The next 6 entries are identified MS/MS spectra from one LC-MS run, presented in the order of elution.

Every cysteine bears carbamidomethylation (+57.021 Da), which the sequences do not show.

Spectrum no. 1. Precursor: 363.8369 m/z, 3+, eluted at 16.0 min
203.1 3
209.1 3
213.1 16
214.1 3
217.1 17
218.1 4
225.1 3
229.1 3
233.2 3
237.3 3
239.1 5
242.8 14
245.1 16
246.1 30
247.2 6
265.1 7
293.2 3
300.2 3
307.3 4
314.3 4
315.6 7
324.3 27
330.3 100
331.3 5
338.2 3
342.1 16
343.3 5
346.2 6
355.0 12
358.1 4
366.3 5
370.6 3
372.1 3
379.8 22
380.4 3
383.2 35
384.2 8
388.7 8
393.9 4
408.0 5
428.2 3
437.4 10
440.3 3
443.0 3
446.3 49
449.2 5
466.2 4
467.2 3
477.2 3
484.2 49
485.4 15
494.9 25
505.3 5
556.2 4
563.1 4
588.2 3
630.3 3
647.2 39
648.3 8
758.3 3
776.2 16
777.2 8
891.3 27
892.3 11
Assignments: {"246.1": "y(2) +AR", "383.2": "y(3) +H", "484.2": "y(4) +T", "242.8": "y(4)^2", "647.2": "y(5) +Y", "324.3": "y(5)^2", "776.2": "y(6) +E", "388.7": "y(6)^2", "891.3": "y(7) +D", "446.3": "y(7)^2", "494.9": "y(8)^2 +P", "330.3": "y(8)^3", "379.8": "y(6)-H2O^2", "437.4": "y(7)-H2O^2", "213.1": "b(4)-H2O^2", "384.2": "y(3) 13C", "648.3": "y(5) 13C", "777.2": "y(6) 13C", "892.3": "y(7) 13C"}
Peptide call: TPDEYTHAR
Estimated confidence: 0.99
Competing matches: none found
Error: +0.2 ppm
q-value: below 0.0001
Protein: Guanosine import ATP-binding protein NupO (nupO, O05253)
Precursor neutral mass: 1088.489 Da

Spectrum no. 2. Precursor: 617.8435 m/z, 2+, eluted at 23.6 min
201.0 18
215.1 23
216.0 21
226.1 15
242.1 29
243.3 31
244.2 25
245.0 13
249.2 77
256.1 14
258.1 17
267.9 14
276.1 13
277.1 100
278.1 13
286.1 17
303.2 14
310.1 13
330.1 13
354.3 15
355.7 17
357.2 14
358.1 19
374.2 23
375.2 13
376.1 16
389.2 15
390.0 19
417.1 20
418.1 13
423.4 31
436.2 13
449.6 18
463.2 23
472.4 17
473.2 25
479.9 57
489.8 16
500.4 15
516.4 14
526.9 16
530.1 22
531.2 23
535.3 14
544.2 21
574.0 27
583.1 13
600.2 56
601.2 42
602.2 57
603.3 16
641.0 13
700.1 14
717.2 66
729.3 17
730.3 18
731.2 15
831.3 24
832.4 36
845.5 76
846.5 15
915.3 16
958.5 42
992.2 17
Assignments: {"303.2": "y(2) +KR", "374.2": "y(3) +A", "473.2": "y(4) +V", "602.2": "y(5) +E", "717.2": "y(6) +D", "845.5": "y(7) +K", "423.4": "y(7)^2", "958.5": "y(8) +I", "479.9": "y(8)^2", "544.2": "y(9)^2 +E", "277.1": "b(2) +FE", "390.0": "b(3) +I", "286.1": "y(2)-NH3", "249.2": "a(2)", "603.3": "y(5) 13C", "846.5": "y(7) 13C"}
Peptide call: FEIKDEVAKR
Estimated confidence: 0.99
Competing matches: none found
Error: +0.6 ppm
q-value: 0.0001
Protein: 3-isopropylmalate dehydratase large subunit (leuC, P80858)
Precursor neutral mass: 1233.672 Da

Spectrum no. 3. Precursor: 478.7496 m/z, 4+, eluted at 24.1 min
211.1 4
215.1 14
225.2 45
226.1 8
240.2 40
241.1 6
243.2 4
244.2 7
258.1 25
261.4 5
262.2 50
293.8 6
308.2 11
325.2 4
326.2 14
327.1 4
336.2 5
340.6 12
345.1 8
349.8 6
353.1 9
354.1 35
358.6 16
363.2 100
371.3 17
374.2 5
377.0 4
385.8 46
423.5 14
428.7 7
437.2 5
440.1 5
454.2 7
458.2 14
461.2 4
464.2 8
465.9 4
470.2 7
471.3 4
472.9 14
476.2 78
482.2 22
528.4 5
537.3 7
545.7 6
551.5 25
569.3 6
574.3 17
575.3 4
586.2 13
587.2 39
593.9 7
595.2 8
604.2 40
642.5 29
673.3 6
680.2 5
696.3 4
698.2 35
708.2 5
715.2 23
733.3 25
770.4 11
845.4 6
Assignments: {"845.4": "y(7)", "423.5": "y(7)^2", "472.9": "y(8)^2 +V", "537.3": "y(9)^2 +E", "358.6": "y(9)^3", "593.9": "y(10)^2 +L", "642.5": "y(11)^2 +P", "225.2": "b(2)-H2O", "354.1": "b(3)-H2O", "215.1": "a(2)", "551.5": "b(14)^3 or y(14)-H2O^3"}
Peptide call: EIEEKPLEVAQDRNNK
Estimated confidence: 0.99
Competing matches: none found
Error: -0.2 ppm
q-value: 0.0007
Protein: Uncharacterized protein YuaE (yuaE, O32078)
Precursor neutral mass: 1910.969 Da

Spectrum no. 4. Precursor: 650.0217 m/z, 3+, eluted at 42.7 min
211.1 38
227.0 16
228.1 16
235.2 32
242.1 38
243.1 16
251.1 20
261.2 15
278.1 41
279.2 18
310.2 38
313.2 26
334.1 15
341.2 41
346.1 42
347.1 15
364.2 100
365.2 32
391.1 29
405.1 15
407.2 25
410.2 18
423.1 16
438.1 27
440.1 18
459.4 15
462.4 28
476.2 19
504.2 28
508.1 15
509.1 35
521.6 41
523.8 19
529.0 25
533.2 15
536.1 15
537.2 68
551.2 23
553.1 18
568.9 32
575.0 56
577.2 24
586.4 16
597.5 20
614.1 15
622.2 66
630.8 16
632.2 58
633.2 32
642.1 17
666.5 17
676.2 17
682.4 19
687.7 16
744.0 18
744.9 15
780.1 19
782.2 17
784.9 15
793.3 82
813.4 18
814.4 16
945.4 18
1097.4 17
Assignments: {"278.1": "y(2) +MK", "391.1": "y(3) +L", "462.4": "y(4) +A", "577.2": "y(5) +D", "676.2": "y(6) +V", "813.4": "y(7) +H", "407.2": "y(7)^2", "1097.4": "y(10) +GNL", "687.7": "y(12)^2 +YN", "793.3": "y(14)^2 +PL", "529.0": "y(14)^3", "575.0": "y(15)^3 +H", "227.0": "b(2) +LI", "364.2": "b(3) +H", "744.0": "b(13)^2", "261.2": "y(2)-NH3", "365.2": "b(3) 13C"}
Peptide call: LIHPLYNGNLHVDALMK
Estimated confidence: 0.99
Competing matches: none found
Error: +1.7 ppm
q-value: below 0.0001
Protein: Antilisterial bacteriocin subtilosin biosynthesis protein AlbE (albE, P71007)
Precursor neutral mass: 1947.043 Da

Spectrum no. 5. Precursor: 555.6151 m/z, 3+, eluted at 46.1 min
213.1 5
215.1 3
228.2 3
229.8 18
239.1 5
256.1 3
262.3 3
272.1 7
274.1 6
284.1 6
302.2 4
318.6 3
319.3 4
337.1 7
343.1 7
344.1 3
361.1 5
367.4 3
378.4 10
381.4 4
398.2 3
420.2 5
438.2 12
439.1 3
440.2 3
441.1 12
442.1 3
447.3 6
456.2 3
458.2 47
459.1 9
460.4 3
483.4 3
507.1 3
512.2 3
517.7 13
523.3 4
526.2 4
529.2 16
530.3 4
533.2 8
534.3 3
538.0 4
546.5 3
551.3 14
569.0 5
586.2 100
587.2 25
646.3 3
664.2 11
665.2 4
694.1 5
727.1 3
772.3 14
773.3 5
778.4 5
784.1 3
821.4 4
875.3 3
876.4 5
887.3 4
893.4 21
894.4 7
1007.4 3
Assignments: {"361.1": "y(2) +WR", "458.2": "y(3) +P", "229.8": "y(3)^2", "529.2": "y(4) +A", "586.2": "y(5) +G", "772.3": "y(6) +W", "887.3": "y(7) +D", "337.1": "b(3) +AQH", "438.2": "b(4) +T", "551.3": "b(5) +L", "664.2": "b(6) +L", "778.4": "b(7) +N", "893.4": "b(8) +D", "447.3": "b(8)^2", "343.1": "y(2)-H2O", "440.2": "y(3)-H2O", "441.1": "y(3)-NH3", "512.2": "y(4)-NH3", "420.2": "b(4)-H2O", "533.2": "b(5)-H2O", "646.3": "b(6)-H2O", "439.1": "b(4) 13C", "442.1": "y(3)-NH3 13C", "459.1": "y(3) 13C", "530.3": "y(4) 13C", "587.2": "y(5) 13C", "665.2": "b(6) 13C", "773.3": "y(6) 13C", "894.4": "b(8) 13C"}
Peptide call: AQHTLLNDWGAPWR
Estimated confidence: 0.99
Competing matches: none found
Error: +0.9 ppm
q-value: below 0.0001
Protein: Uncharacterized protein YxeQ (yxeQ, P54956)
Precursor neutral mass: 1663.823 Da

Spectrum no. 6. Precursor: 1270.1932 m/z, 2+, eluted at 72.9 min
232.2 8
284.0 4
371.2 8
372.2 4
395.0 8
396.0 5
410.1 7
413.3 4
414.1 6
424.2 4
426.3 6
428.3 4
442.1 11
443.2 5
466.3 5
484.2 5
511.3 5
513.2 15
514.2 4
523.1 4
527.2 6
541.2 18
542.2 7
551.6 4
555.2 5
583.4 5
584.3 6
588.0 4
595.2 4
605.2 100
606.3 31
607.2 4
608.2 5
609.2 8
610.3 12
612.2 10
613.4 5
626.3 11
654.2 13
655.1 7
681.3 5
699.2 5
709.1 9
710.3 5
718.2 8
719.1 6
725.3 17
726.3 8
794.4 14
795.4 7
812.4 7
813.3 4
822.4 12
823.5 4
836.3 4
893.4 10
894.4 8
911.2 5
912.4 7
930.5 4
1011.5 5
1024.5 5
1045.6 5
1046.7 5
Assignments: {"232.2": "y(2) +GR", "395.0": "y(3) +Y", "605.2": "y(5) +PI", "718.2": "y(6) +I", "930.5": "y(8) +VL", "1045.6": "y(9) +D", "371.2": "b(4)", "442.1": "b(5) +A", "541.2": "b(6) +V", "654.2": "b(7) +L", "725.3": "b(8) +A", "812.4": "b(9) +S", "1024.5": "b(11) +VI", "912.4": "y(8)-H2O", "424.2": "b(5)-H2O", "523.1": "b(6)-H2O", "794.4": "b(9)-H2O", "893.4": "b(10)-H2O", "414.1": "a(5)", "513.2": "a(6)", "626.3": "a(7)", "542.2": "b(6) 13C", "606.3": "y(5) 13C", "655.1": "b(7) 13C", "726.3": "b(8) 13C", "795.4": "b(9)-H2O 13C", "813.3": "b(9) 13C"}
Peptide call: AGIEAVLASVIEPEDDVLIPIYGR
Estimated confidence: 0.99
Competing matches: none found
Error: +5.4 ppm
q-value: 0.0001
Protein: (S)-ureidoglycine--glyoxylate transaminase (pucG, O32148)
Precursor neutral mass: 2538.372 Da

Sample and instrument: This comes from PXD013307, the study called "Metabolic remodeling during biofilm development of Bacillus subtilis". Source species: Bacillus subtilis subsp. subtilis NCIB 3610 = ATCC 6051 = DSM 10. Protease: trypsin. The technique used to fragment the peptides was HCD. Fragments were measured at unit resolution, so match them within 0.5 m/z.